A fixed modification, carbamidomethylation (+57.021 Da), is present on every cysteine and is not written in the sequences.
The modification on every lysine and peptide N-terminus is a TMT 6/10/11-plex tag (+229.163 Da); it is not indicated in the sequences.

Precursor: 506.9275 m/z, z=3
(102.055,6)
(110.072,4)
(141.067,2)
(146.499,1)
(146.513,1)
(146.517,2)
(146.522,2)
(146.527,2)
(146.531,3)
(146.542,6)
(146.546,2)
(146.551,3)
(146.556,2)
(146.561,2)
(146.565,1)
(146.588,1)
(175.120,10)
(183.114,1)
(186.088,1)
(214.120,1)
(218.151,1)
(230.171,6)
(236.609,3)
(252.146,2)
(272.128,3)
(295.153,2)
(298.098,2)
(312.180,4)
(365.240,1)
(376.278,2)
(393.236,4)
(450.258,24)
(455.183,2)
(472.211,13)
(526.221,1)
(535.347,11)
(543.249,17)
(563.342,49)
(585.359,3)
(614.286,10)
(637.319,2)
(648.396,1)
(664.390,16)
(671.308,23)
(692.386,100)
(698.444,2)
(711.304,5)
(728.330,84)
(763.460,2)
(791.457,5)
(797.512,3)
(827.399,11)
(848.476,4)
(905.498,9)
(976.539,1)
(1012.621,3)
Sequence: YGLQ[Deamidated]VGGAACHR
Confidence in the match: confident, 99%
Mods: deamidation on Q4 | Theoretical neutral mass: 1517.7612 Da | Bond coverage: 11 of 11 | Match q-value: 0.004 | Protein: Nicotinate-nucleotide pyrophosphorylase [carboxylating] (Qprt, Q91X91) | Position in protein: 150-161 | Organism: Mus musculus | Neutral mass: 1517.761 Da
Peaks accounted for: {"110.07": "H immonium", "175.12": "y1", "186.09": "int GGA", "214.12": "int VGG", "230.17": "intact tag", "236.61": "y3(2+)", "272.13": "y4(2+)", "295.15": "y2-NH3", "298.10": "int CH", "312.18": "y2", "365.24": "a1", "393.24": "b1", "450.26": "b2", "455.18": "y3-NH3", "472.21": "y3", "526.22": "y4-NH3", "535.35": "a3", "543.25": "y4", "563.34": "b3", "614.29": "y5", "664.39": "a4", "671.31": "y6", "692.39": "b4", "711.30": "y7-NH3", "728.33": "y7", "763.46": "a5", "791.46": "b5", "827.40": "y8", "848.48": "b6", "905.50": "b7", "976.54": "b8"}

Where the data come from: Organism: Mus musculus. Sample details: strain: C57BL/6J background; material: liver; tmt channels: wild type and ob/ob mouse livers. The proteins underwent trypsin digestion. Instrument of acquisition: Orbitrap Fusion Lumos. Multiply charged fragments may be listed at their singly charged m/z, since the data were charge-deconvoluted.